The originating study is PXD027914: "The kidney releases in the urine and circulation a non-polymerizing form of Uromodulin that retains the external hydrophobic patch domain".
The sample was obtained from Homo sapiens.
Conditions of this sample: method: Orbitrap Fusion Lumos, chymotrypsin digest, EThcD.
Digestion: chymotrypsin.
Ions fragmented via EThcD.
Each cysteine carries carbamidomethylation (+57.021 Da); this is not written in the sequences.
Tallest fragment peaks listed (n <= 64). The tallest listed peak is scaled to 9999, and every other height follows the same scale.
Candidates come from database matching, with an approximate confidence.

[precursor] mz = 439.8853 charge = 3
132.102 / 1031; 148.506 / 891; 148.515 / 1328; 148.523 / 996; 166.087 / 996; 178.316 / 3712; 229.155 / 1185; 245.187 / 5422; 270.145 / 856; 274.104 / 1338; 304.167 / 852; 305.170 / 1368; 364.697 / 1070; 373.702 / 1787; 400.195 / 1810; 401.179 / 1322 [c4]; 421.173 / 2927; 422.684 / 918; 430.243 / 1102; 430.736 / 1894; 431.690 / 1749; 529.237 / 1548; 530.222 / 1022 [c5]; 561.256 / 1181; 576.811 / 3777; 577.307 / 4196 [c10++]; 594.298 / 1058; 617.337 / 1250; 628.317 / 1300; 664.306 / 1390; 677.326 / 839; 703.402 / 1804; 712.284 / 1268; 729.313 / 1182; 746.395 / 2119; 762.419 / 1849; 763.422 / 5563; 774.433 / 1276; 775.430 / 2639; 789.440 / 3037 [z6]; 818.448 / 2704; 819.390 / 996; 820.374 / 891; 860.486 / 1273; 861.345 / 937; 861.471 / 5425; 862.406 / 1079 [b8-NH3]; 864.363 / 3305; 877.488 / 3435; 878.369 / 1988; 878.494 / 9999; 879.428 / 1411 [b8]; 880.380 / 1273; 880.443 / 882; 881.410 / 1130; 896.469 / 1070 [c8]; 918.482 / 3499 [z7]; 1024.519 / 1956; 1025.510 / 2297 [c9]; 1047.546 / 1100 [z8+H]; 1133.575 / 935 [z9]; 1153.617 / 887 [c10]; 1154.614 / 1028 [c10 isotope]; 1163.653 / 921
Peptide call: (-17.03)-QGSQELPREKY
Probability: 95%
Modifications: cyclisation to pyroglutamate on the N-terminus | Elemental formula: C57H88N16O20 | Monoisotopic mass: 1316.6361 Da | Error: -1.5 ppm | Backbone bonds with an ion: 6 of 10